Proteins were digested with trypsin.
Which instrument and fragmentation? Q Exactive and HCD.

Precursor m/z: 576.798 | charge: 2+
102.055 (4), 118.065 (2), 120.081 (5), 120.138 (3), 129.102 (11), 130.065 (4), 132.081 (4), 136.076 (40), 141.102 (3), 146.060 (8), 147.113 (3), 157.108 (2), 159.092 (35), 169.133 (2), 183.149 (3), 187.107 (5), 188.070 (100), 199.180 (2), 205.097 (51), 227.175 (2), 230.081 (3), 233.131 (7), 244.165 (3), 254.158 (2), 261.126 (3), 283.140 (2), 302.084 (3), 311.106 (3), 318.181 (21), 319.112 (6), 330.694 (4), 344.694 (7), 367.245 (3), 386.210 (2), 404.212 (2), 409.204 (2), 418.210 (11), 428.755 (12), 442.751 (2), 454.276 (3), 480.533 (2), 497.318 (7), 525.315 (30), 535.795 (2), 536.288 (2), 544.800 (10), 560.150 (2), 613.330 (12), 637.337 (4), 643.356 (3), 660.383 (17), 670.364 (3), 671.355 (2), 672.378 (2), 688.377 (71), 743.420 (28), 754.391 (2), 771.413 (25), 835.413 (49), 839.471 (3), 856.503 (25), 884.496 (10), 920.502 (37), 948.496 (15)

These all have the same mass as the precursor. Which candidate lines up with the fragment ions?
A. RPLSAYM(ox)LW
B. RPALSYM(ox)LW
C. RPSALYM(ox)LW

RPLSAYM(ox)LW, listed as A. Matching b and y ions: 11 for A, 9 for B and 9 for C.

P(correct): 0.99
Peaks accounted for: imm. Y (136.076); imm. W (159.092); y1 (205.097); int M(ox)L-CO (233.131); b2 (254.158); int M(ox)L (261.126); int YM(ox) (311.106); y2 (318.181); b6²⁺ (344.694); b3 (367.245); b7-H2O²⁺ (409.204); b7²⁺ (418.210); b4 (454.276); a5 (497.318); b5 (525.315); p-CH4SO²⁺ (544.800); a6 (660.383); b6-H2O (670.364); b6-NH3 (671.355); b6 (688.377); b7-CH4SO (771.413); b7 (835.413); b8-CH4SO (884.496); a8 (920.502); b8 (948.496)